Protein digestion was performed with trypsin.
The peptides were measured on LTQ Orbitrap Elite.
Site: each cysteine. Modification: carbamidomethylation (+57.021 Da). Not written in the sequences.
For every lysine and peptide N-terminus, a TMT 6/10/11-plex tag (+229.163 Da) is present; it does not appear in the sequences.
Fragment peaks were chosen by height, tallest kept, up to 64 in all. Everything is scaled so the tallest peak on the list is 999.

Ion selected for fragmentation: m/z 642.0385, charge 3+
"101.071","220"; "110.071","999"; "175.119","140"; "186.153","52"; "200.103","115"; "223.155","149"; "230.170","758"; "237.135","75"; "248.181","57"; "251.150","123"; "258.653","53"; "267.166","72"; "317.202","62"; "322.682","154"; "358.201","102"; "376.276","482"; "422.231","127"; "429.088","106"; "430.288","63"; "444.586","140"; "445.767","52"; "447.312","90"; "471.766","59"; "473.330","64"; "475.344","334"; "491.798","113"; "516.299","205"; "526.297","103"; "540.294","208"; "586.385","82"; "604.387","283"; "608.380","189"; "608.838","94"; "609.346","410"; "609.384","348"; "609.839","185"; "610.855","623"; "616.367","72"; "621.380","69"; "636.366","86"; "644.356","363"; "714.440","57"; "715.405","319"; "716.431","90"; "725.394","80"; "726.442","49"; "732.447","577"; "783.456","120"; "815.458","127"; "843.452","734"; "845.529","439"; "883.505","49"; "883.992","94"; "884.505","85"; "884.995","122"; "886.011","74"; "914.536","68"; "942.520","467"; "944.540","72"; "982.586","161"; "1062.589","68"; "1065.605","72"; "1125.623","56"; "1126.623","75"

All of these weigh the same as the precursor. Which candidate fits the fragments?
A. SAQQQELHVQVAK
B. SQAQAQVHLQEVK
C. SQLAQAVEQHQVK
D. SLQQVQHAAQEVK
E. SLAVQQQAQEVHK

Answer: B, SQAQAQVHLQEVK. How many b and y ions match? 5 for A, 13 for B, 4 for C, 7 for D and 3 for E.

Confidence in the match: secure
Labelled peaks: [(101.07, "imm(Q)"), (110.07, "imm(H)"), (200.10, "internal QA"), (223.16, "internal HL-CO"), (230.17, "intact tag"), (237.14, "internal VH"), (251.15, "internal HL"), (317.20, "b1+"), (376.28, "y1+"), (475.34, "y2+"), (491.80, "y6++"), (516.30, "b3+"), (540.29, "b8++"), (604.39, "y3+"), (636.37, "precursor-NH3+++"), (644.36, "b4+"), (714.44, "y4-H2O+"), (732.45, "y4+"), (815.46, "a6+"), (843.45, "b6+"), (845.53, "y5+"), (942.52, "b7+"), (982.59, "y6+")]